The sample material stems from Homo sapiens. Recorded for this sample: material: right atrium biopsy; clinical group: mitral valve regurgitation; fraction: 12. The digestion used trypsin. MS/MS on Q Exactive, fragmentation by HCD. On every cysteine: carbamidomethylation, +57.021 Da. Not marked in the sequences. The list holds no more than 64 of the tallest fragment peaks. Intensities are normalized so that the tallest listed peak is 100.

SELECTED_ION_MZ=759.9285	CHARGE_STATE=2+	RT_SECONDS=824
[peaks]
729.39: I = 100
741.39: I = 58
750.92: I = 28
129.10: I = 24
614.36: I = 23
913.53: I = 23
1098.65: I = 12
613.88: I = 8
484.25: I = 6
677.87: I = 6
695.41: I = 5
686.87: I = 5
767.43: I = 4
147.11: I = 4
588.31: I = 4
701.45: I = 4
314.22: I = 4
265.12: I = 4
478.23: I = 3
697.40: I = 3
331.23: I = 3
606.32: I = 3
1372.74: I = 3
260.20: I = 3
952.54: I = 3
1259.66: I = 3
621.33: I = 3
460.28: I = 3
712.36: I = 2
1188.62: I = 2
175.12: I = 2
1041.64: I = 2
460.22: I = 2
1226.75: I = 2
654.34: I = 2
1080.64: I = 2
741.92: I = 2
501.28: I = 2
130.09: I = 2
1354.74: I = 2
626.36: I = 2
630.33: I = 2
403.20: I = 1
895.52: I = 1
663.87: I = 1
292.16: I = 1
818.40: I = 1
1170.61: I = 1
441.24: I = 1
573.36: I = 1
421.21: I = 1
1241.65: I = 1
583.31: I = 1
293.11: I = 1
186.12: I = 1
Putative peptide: EYKGKPDKIEALK (prob. 99%)
Calculated mass: 1517.8453 Da
Mass error: -1.9 ppm
Matched intensity: 46%
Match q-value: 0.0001
Observed mass: 1517.842 Da
Ion assignments: 129.10 y1-H2O, 130.09 y1-NH3, 147.11 y1, 260.20 y2, 265.12 a2, 293.11 b2, 314.22 internal-KGK, 331.23 y3, 403.20 b3-H2O, 421.21 b3, 460.22 b4-H2O, 460.28 y4, 478.23 b4, 573.36 y5, 583.31 internal-PDKIE, 588.31 b5-H2O, 606.32 b5, 613.88 y11^2, 621.33 b11-H2O^2, 630.33 b11^2, 654.34 internal-PDKIEA, 677.87 b12-H2O^2, 686.87 b12^2, 695.41 y12^2, 701.45 y6, 750.92 precursor-H2O^2, 818.40 b7, 895.52 y8-H2O, 913.53 y8, 1080.64 y10-H2O, 1098.65 y10, 1170.61 b10-H2O, 1188.62 b10, 1226.75 y11, 1241.65 b11-H2O, 1259.66 b11, 1354.74 b12-H2O, 1372.74 b12